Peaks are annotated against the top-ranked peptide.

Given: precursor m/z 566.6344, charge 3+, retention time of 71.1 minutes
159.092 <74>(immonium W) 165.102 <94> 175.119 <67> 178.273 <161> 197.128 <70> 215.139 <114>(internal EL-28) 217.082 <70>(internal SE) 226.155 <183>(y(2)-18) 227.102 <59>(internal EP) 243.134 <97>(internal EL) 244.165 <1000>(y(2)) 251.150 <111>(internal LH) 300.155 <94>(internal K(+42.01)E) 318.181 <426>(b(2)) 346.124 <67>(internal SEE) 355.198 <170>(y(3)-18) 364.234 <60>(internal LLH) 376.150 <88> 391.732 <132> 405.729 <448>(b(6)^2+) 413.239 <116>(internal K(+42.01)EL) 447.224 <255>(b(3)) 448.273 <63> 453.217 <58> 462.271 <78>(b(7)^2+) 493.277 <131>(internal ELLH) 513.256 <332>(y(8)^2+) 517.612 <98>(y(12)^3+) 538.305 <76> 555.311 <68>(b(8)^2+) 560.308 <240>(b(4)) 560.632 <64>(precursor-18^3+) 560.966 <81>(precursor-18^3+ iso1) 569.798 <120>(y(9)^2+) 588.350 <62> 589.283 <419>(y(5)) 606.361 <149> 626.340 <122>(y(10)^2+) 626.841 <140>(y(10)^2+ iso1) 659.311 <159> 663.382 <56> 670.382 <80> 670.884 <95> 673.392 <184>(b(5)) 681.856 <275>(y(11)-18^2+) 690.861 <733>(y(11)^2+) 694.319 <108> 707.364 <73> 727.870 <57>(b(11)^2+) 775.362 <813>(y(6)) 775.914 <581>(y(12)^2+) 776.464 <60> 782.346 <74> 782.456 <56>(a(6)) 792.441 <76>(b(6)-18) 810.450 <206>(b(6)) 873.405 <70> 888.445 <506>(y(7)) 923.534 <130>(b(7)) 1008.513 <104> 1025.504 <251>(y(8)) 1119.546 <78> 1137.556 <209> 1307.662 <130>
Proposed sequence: FK(+42.01)ELLHLWSEEPK (fair)
Precursor neutral mass: 1696.881 Da

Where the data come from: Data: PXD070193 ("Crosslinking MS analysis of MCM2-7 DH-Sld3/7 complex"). Taxonomy: Saccharomyces cerevisiae. Sample conditions: run type: fraction series; material: purified MCM2-7 double hexamer-Sld3/Sld7 protein complex; treatment: BS3 crosslinking; dose: 5 mM BS3; extract: tryptic peptides, size exclusion enriched crosslinked peptides; fraction: SEC fraction 10. Proteins were cut into peptides with trypsin. Which instrument? Orbitrap Fusion Lumos.